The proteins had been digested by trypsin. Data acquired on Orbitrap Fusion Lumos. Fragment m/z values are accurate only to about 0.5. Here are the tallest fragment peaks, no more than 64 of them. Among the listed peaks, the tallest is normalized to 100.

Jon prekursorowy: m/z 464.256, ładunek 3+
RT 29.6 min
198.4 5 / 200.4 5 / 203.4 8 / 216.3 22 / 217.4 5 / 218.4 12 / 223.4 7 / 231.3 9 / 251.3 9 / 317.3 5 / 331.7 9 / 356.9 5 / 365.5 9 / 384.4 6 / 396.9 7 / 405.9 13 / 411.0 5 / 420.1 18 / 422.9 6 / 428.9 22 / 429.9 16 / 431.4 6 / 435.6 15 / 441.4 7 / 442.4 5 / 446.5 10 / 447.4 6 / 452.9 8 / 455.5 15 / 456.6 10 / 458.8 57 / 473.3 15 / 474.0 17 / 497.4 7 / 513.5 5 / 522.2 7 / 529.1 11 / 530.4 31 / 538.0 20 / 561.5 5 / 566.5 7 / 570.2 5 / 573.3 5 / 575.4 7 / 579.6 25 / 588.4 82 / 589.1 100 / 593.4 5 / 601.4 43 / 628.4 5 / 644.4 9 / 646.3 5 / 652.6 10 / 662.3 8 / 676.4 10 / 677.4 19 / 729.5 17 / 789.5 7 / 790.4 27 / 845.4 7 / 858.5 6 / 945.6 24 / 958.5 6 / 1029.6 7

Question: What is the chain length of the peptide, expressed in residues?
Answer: 13 residues.

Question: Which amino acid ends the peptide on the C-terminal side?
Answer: Lysine [K].

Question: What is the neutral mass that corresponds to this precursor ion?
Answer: Mass (neutral) 1389.746 Da, computed as (m/z − 1.00728) × 3.

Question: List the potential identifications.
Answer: SKTESEKAAQLAK, 99%

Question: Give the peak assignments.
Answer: 216.3: b2, 218.4: y2, 317.3: b3, 331.7: b6²⁺, 365.5: y7²⁺, 431.4: b8²⁺, 435.6: y12³⁺, 441.4: y4-H2O, 446.5: b4, 473.3: y9²⁺, 529.1: y10-H2O²⁺, 530.4: y5, 538.0: y10²⁺, 588.4: y11²⁺, 601.4: y6, 652.6: y12²⁺, 662.3: b6, 729.5: y7, 790.4: b7, 858.5: y8, 945.6: y9

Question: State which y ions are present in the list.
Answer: y2, y5, y6, y7, y8, y9, y10, y11 and y12.

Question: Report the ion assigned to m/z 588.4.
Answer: Peak at m/z 588.4, assigned y11²⁺: the last 11 residues (TESEKAAQLAK), charge 2+.